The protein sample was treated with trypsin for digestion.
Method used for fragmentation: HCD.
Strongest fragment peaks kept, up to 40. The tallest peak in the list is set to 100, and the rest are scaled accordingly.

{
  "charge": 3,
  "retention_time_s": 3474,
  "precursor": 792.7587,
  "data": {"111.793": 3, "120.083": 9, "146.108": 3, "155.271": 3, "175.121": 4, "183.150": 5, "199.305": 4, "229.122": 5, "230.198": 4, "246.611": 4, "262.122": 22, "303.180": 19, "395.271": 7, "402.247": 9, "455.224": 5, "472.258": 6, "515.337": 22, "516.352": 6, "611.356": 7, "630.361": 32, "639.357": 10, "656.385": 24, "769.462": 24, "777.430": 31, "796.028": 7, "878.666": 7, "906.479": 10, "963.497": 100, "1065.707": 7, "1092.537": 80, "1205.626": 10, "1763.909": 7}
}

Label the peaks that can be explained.
F immonium (120.083); y1 (175.121); internal LD (229.122); b2 (262.122); y2 (303.180); internal PLAL (395.271); y3 (402.247); b4-NH3 (455.224); b4 (472.258); y4 (515.337); y5 (630.361); b6-NH3 (639.357); b6 (656.385); b7 (769.462); y6 (777.430); y7 (906.479); y8 (963.497); y9 (1092.537); y10 (1205.626)

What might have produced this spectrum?
FNPLALLLDSSLEGEFDLVQR
Assignment confidence: 99%
Other contenders: none

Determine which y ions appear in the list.
y1, y2, y3, y4, y5, y6, y7, y8, y9 and y10.